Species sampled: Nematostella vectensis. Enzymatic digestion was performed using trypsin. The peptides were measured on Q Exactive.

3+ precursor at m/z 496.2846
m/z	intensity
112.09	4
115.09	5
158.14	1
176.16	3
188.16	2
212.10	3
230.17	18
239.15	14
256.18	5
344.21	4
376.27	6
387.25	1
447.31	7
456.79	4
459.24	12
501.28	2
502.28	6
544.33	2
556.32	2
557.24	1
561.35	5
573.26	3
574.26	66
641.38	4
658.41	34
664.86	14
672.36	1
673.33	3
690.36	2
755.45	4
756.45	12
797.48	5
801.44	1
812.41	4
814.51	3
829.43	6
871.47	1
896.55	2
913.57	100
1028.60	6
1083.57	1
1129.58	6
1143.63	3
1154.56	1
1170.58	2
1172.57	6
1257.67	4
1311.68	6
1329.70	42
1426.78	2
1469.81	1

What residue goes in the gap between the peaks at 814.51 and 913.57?
Measured gap 99.06 versus residue mass 99.07: a match to valine (V).

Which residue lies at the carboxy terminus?
K, that is, lysine.

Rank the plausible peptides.
(tmt)-NDDVRPNAK(tmt)
Est. probability: 0.99
Competing matches: none found

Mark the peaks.
Imm-R-NH3 112.09
PN internal 212.10
intact tag 230.17
VR internal 256.18
b1 344.21
y1 376.27
y2 447.31
b2 459.24
y3-NH3 544.33
b3-NH3 557.24
y3 561.35
b3 574.26
y4-NH3 641.38
y4 658.41
b4 673.33
y5-NH3 797.48
a5 801.44
b5-NH3 812.41
y5 814.51
b5 829.43
y6-NH3 896.55
y6 913.57
y7 1028.60
y8 1143.63

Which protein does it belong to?
VWFA domain-containing protein (NEMVEDRAFT_v1g207953, A7S7E3), residues 1525 to 1533.

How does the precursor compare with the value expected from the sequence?
The deviation from the calculated m/z of 496.2841 is +1.0 ppm.

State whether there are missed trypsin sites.
No missed cleavages.

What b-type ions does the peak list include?
b1, b2, b3, b4 and b5.